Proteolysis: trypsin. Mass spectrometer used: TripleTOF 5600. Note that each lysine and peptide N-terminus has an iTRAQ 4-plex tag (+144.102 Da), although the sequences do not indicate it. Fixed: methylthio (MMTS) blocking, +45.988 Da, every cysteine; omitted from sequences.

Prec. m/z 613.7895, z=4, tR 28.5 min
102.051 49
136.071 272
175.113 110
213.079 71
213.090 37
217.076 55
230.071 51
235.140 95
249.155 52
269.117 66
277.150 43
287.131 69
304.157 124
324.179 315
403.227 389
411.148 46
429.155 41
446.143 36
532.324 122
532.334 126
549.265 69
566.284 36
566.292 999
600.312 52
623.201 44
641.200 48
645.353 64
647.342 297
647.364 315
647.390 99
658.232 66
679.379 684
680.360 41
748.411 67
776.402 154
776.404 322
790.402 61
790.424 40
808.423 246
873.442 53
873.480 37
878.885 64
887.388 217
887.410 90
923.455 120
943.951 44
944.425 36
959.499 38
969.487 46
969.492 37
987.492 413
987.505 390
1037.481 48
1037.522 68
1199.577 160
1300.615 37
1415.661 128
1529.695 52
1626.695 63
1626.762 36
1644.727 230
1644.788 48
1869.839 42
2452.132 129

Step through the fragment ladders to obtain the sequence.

The neutral mass calculated from the precursor m/z 613.7895 and charge 4+ is 2451.129 Da.

The y ladder begins at 19.018 (water plus a proton) and is read from the C-terminus:
y2 304.157: +285.139 = a gap consistent with E + R, or V + W
y3 403.227: +99.070 = V
y4 566.292: +163.065 = Y
y5 679.379: +113.087 = L/I
y6 808.423: +129.044 = E
y7 923.455: +115.032 = D
y8 1037.481: +114.026 = N
MH+ minus the last y ion: 1414.66 = an unresolved gap

Beginning at a proton (1.007), read the b ions from the N-terminus:
b2 532.334: +531.327 = a gap consistent with D + K(+144.10), after taking off the terminal +144.10
b3 647.364: +115.030 = D
b4 776.402: +129.038 = E
b5 873.442: +97.040 = P
b? 1199.577: +326.135 = perhaps Y + Y
b? 1300.615: +101.038 = T
b? 1415.661: +115.046 = D
b? 1529.695: +114.034 = N
b? 1644.727: +115.032 = D

Result: <gap 531.327>DEP<gap 326.135>TDNDELYV<gap 285.139>, incomplete where a mass is shown. L stands for leucine or isoleucine, which have the same mass.

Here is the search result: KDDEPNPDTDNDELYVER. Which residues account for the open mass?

531.327: (itraq4)-K(itraq4)D, 531.326 by calculation
326.135: NPD, 326.123 by calculation
285.139: ER, 285.144 by calculation
The whole peptide comes to 2451.128 Da, against 2451.129 measured.

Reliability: 0.99
Ions assigned: y2 = 304.157, y3 = 403.227, y4 = 566.292, y5 = 679.379, y6 = 808.423, y7 = 923.455, y8 = 1037.481, b2 = 532.334, b3 = 647.364, b3(2+) = 324.179, b4 = 776.402, b5 = 873.442, b6 = 987.505, b8 = 1199.577, b9 = 1300.615, b10 = 1415.661, b11 = 1529.695, b12 = 1644.727, b13(2+) = 887.388, y2-NH3 = 287.131, y4-NH3 = 549.265, y6-H2O = 790.402, b6-H2O = 969.487, b12-H2O = 1626.695, b13-NH3(2+) = 878.885, b14-NH3 = 1869.839, a4 = 748.411, a6 = 959.499, p = 2452.132, internal PDTDND = 658.232